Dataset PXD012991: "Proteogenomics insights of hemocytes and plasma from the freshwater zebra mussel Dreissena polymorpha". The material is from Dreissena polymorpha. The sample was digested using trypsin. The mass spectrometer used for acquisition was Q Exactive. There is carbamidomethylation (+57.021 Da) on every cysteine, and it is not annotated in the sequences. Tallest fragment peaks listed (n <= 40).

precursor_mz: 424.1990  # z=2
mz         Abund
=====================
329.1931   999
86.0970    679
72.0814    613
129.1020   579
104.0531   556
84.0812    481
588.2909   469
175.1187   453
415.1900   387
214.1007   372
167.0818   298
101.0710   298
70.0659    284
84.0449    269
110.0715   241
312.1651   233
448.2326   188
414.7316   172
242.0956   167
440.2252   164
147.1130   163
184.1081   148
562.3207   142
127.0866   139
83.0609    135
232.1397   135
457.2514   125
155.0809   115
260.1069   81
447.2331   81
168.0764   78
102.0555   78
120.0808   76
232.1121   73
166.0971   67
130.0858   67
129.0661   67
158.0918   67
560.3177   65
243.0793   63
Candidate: QMMQPGR
ID confidence: 99%
Modifications: none
Formula: C33H58N12O10S2
Calculated mass: 846.3840 Da
Matched intensity: 51%
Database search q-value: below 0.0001
Measured neutral mass: 846.383 Da
Order taken from the database: Q1-M2
Explained peaks:
m/z 175.1187: y1
m/z 232.1397: y2
m/z 329.1931: y3
m/z 457.2514: y4
m/z 588.2909: y5
m/z 260.1069: b2
m/z 158.0918: y1-NH3
m/z 312.1651: y3-NH3
m/z 440.2252: y4-NH3
m/z 242.0956: b2-H2O
m/z 243.0793: b2-NH3
m/z 101.0710: a1
m/z 232.1121: a2
m/z 415.1900: prec-H2O²⁺
m/z 127.0866: int PG-CO
m/z 155.0809: int PG
m/z 70.0659: Imm-P
m/z 84.0449: Imm-Q-NH3
m/z 104.0531: Imm-M